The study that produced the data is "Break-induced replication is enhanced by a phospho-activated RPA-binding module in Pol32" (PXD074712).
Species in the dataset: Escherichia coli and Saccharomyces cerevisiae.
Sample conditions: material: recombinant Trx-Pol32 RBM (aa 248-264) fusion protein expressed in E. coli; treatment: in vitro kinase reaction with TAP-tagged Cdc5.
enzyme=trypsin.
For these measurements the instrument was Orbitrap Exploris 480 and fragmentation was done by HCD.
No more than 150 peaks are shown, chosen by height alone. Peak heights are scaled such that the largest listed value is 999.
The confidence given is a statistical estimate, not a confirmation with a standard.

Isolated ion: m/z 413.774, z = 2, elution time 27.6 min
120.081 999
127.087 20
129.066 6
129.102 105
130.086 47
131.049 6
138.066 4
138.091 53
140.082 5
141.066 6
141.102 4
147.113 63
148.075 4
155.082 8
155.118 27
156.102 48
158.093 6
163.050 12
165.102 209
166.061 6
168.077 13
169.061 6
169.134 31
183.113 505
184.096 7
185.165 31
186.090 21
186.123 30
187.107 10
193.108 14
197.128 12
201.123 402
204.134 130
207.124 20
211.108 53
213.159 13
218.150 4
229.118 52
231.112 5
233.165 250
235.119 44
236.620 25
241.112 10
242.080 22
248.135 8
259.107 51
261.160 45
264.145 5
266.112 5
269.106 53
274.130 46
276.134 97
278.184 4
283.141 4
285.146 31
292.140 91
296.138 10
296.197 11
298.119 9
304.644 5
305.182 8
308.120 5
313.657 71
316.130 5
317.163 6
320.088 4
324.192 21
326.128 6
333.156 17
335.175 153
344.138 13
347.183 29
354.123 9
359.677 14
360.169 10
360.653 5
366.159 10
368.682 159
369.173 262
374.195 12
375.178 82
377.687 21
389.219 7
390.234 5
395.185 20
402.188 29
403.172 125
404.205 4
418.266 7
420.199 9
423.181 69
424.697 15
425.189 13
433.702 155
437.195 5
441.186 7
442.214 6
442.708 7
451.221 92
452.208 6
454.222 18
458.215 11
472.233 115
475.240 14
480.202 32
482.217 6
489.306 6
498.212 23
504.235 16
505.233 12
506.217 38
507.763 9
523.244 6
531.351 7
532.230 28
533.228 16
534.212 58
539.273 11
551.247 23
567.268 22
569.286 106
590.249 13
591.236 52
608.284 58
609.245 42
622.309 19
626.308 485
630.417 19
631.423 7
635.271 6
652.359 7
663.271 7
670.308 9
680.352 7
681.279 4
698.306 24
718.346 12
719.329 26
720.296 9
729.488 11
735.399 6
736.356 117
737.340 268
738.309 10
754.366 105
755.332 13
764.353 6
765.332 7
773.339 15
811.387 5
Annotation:
y1-H2O	129.102
y1-NH3	130.086
y1	147.113
a2	169.134
b2	197.128
y2-NH3	201.123
y2	218.150
b3-H2O	278.184
b3	296.197
y3	305.182
y4	418.266
y5	531.351
y6	630.417
y6 13C	631.423
y7	729.488
Proposed sequence: PVVILSAK [0.25]; another sequence or form [0.75]